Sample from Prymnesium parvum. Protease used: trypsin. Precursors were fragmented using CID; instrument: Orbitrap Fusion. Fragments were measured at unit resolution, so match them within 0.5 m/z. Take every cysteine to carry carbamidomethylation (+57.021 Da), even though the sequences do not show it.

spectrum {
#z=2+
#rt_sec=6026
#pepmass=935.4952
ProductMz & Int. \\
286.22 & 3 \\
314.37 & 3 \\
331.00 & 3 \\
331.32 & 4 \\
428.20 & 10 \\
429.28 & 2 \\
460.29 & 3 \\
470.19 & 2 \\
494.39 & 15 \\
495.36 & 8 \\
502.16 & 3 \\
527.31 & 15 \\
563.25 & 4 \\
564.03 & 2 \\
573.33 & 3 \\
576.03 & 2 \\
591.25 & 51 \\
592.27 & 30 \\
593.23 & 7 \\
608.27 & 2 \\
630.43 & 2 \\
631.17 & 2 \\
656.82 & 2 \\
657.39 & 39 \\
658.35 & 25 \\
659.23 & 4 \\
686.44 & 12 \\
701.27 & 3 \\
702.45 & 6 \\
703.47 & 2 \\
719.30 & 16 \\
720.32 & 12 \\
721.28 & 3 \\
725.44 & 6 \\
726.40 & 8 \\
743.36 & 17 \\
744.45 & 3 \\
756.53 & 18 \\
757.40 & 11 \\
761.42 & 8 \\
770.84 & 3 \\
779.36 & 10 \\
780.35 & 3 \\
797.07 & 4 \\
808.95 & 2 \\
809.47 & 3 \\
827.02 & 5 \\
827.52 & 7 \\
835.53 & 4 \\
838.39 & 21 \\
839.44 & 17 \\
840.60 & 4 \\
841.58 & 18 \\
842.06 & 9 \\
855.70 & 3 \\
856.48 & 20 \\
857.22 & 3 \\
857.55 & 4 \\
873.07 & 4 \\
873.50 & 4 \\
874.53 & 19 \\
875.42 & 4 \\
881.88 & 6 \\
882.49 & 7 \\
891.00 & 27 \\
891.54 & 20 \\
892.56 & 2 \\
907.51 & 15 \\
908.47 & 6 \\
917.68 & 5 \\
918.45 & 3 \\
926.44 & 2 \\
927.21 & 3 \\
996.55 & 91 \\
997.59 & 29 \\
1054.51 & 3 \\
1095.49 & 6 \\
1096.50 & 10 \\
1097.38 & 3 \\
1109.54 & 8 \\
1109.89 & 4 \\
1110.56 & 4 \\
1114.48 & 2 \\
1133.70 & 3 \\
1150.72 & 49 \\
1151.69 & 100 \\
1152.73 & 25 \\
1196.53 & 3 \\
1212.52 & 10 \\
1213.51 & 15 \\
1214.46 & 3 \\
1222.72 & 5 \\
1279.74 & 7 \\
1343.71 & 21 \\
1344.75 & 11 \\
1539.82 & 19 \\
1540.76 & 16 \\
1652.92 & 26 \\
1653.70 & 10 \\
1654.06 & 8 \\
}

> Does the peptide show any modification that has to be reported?
No, none to report.

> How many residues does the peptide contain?
A total of 17 residues.

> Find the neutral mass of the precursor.
First m/z − 1.00728, then × 2: 1868.976 Da.

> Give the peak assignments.
  331.32 y3 +LQA
  527.31 y5 +PV
  996.55 y9
  1109.54 y10 +L
  1222.72 y11 +L
  841.58 y15^2
  286.22 b3 +STP
  761.42 b7
  874.53 b8 +L
  1343.71 b12
  1539.82 b14 +PV
  1652.92 b15 +L
  891.00 b16^2 +Q
  882.49 y8-17
  502.16 b5-18
  630.43 b6-18
  743.36 b7-18
  856.48 b8-18
  875.42 b8 M+1
  997.59 y9 M+1
  1344.75 b12 M+1
  1540.76 b14 M+1

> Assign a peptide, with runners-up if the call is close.
1) STPSFQLLPDKEPVLQA (99%)

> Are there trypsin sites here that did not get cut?
The enzyme failed to cut after K11, giving a count of 1.